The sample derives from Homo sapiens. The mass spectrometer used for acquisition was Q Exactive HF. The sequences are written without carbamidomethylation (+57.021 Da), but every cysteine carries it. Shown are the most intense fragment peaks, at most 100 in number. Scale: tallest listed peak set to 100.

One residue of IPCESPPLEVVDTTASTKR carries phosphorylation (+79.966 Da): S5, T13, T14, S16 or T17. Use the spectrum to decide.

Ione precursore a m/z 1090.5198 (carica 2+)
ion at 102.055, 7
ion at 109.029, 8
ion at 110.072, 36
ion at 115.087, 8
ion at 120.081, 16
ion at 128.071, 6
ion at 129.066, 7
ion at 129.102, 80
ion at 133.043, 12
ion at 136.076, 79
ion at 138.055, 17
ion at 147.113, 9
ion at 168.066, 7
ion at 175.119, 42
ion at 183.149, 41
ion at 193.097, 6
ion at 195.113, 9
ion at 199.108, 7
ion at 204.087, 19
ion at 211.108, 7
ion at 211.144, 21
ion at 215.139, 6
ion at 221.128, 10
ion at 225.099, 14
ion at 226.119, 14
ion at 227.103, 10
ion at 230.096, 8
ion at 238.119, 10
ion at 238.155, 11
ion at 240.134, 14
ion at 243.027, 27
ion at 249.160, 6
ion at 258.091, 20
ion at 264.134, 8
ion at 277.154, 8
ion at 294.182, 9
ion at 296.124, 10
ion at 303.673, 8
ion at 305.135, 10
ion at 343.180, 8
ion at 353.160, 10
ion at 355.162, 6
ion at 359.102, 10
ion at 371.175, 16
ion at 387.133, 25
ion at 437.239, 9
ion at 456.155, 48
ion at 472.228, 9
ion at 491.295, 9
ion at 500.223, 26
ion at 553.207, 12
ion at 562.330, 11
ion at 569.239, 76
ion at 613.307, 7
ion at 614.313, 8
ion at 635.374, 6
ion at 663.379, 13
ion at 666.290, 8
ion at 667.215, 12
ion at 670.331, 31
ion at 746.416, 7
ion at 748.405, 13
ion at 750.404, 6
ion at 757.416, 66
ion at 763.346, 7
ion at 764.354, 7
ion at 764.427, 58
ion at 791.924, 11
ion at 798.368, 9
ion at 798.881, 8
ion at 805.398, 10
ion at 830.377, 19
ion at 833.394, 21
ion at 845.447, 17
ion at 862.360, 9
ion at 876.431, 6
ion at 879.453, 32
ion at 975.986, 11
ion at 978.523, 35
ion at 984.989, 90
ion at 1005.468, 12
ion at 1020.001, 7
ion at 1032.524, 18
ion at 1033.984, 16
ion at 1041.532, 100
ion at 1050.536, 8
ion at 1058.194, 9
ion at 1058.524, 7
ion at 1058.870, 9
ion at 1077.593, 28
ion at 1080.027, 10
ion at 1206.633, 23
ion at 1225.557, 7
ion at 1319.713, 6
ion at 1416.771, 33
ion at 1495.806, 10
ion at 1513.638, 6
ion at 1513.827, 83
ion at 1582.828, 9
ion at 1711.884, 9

S5 is the site: IPCES(+79.97)PPLEVVDTTASTKR. The observation of y14++ at 757.416, y7 at 764.427 and y14 at 1513.827 is consistent with S5 and inconsistent with T13. Evidence: y14++ at 757.416, y7 at 764.427 and y14 at 1513.827. Fits S5. Does not fit T14. Take y14++ at 757.416, y7 at 764.427 and y14 at 1513.827: this evidence fits S5 and not S16.

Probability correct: 0.99
Fragment matches: 175.119 [y1], 491.295 [y4], 562.330 [y5], 663.379 [y6], 764.427 [y7], 879.453 [y8], 978.523 [y9], 1077.593 [y10], 1206.633 [y11], 1319.713 [y12], 1416.771 [y13], 1513.827 [y14], 757.416 [y14++], 1033.984 [y18++], 211.144 [b2], 371.175 [b3], 500.223 [b4], 667.215 [b5], 746.416 [y7-H2O], 1495.806 [y14-H2O], 748.405 [y14-H2O++], 791.924 [y15-H3PO4++], 1711.884 [y16-H3PO4], 984.989 [y18-H3PO4++], 569.239 [b5-H3PO4], 666.290 [b6-H3PO4], 763.346 [b7-H3PO4], 876.431 [b8-H3PO4], 1005.468 [b9-H3PO4], 183.149 [a2], 343.180 [a3], 472.228 [a4], 1041.532 [p-H3PO4++], 195.113 [int PP], 230.096 [int PC-CO], 258.091 [int PC], 387.133 [int PCE], 437.239 [int PPLE], 635.374 [int PPLEVV], 102.055 [imm. E], 133.043 [imm. C(cam)]